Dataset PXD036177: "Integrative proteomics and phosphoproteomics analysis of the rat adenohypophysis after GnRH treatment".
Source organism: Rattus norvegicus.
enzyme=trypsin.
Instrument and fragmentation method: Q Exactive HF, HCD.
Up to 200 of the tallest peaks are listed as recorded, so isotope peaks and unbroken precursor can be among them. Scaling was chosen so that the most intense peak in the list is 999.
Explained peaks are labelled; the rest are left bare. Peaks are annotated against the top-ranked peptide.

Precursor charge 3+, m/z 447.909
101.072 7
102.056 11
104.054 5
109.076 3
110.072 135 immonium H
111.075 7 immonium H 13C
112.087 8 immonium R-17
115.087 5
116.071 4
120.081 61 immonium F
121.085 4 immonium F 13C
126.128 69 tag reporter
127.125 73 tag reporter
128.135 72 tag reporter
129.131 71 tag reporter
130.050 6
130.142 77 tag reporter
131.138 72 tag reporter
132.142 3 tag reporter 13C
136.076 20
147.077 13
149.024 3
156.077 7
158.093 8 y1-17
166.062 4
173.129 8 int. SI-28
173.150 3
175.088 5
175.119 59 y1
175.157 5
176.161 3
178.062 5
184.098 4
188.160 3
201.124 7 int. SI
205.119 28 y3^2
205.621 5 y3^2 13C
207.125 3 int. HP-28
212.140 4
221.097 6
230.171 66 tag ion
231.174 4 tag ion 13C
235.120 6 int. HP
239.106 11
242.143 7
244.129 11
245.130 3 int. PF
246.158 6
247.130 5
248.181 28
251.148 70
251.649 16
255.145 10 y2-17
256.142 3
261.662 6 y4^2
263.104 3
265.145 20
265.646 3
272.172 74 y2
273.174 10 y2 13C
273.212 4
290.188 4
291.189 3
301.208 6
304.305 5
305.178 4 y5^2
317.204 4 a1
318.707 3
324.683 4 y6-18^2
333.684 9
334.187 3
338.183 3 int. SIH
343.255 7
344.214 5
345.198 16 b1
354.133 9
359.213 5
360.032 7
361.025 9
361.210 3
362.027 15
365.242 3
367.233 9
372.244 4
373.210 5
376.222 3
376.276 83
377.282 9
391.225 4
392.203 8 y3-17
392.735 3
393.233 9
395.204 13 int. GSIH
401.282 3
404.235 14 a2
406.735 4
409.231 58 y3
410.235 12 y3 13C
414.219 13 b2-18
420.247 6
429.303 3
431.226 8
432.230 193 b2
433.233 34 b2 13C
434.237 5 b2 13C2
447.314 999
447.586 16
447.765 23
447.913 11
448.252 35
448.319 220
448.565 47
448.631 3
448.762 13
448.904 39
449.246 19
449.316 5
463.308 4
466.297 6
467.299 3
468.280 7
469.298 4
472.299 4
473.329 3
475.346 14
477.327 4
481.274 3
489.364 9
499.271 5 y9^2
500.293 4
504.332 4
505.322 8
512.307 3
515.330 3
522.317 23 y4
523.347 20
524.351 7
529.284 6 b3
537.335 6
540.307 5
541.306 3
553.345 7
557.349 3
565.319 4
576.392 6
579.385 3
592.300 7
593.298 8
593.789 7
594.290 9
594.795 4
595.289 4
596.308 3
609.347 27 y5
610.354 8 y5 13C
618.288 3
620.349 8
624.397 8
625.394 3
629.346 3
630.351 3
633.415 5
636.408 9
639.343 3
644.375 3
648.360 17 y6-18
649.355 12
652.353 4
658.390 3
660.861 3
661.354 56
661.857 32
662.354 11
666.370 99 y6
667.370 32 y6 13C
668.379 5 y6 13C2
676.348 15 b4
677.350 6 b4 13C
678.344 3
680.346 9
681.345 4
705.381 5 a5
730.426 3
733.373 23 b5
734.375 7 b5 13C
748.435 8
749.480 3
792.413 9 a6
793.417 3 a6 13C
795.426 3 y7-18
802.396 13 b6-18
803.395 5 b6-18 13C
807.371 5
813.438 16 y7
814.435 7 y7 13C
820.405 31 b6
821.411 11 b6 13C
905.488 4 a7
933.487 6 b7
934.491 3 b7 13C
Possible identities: {"[TMT6plex]-DSPFGSIHPR": 0.99}
Modifications: a TMT 6/10/11-plex tag on the N-terminus
Molecular formula: C57[13C]4H93N16[15N]O17
Monoisotopic mass: 1340.7040 Da
Matched intensity: 42%
Cleavages seen: 9 of 9
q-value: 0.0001
Protein: Sialate O-acetylesterase (Siae, P82450)
Taxon: Rattus norvegicus
Stretches of unproven order: none